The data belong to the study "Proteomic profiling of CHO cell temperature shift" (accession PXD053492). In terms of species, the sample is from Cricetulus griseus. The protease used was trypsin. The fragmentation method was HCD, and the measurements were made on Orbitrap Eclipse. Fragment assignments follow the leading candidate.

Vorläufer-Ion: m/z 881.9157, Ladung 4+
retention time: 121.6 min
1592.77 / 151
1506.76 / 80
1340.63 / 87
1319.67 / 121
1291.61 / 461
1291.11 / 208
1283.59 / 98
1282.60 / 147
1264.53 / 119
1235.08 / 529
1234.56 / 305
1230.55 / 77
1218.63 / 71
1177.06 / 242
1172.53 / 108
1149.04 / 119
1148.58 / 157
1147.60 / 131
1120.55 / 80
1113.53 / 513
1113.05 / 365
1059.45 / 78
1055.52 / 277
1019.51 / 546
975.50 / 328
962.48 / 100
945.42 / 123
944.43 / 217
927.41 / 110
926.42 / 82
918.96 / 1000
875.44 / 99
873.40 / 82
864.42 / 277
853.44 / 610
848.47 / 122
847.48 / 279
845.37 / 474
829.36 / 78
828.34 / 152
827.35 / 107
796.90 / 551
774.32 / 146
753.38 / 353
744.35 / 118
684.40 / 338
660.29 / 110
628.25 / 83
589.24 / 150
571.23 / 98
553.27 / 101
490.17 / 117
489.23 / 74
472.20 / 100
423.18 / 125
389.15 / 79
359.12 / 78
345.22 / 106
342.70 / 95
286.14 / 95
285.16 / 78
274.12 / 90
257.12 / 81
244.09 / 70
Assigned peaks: y3 +AVR = 345.22 | y6 +PLE = 684.40 | y6²⁺ = 342.70 | y7 +Y = 847.48 | y8 +D = 962.48 | y9 +G = 1019.51 | y10 +K = 1147.60 | y11 +A = 1218.63 | y14²⁺ +GET = 753.38 | y15 +S = 1592.77 | y15²⁺ = 796.90 | y16²⁺ +L = 853.44 | y17²⁺ +M = 918.96 | y18²⁺ +I = 975.50 | y19²⁺ +C(+57.02) = 1055.52 | y20²⁺ +D = 1113.05 | y22²⁺ +GA = 1177.06 | y23²⁺ +D = 1234.56 | y24²⁺ +L = 1291.11 | y25²⁺ +V = 1340.63 | b5 = 490.17 | b6 +V = 589.24 | b7 +A = 660.29 | b8 +N = 774.32 | b9 +A = 845.37 | b10 +V = 944.43 | b12 +LD = 1172.53 | b6-H2O = 571.23 | b9-H2O = 827.35 | b9-NH3 = 828.34 | b10-H2O = 926.42 | b10-NH3 = 927.41 | b14-H2O = 1282.60 | b14-NH3 = 1283.59 | int. DGA = 244.09 | int. ANA = 257.12 | int. C(+57.02)I = 274.12 | int. VAN = 285.16 | int. DVA = 286.14 | int. DGAD = 359.12 | int. DC(+57.02)I = 389.15 | y24²⁺+i = 1291.61
Top hit: AESSDVANAVLDGADC(+57.02)IMLSGETAKGDYPLEAVR
How sure: 99%
Competing matches: n/a
Theoretical neutral mass: 3523.6447 Da | Share of listed intensity explained: 74% | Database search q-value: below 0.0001 | Measured neutral mass: 3523.634 Da